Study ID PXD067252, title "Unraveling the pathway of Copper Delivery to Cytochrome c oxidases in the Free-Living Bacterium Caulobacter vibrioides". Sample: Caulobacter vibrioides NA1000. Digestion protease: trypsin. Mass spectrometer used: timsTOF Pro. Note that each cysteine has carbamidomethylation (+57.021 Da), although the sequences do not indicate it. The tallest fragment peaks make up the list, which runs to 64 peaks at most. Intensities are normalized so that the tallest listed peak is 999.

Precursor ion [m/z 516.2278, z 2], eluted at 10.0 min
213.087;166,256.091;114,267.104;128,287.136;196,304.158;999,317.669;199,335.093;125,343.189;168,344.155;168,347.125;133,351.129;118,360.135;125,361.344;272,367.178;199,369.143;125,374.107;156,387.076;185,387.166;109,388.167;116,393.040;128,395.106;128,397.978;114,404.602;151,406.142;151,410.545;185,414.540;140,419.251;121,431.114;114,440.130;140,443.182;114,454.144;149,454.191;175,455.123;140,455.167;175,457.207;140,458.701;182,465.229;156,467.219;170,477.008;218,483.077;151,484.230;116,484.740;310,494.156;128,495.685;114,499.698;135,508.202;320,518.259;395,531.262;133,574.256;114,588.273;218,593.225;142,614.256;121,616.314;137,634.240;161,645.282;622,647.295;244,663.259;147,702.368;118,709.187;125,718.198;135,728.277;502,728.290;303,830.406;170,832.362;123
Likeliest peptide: DRDPEDER, 60% or other, 40%
Precursor neutral mass: 1030.441 Da
What each peak is: {"287.136": "y2-NH3", "304.158": "y2", "387.166": "b3", "458.701": "y7^2+", "645.282": "y5", "728.290": "b6"}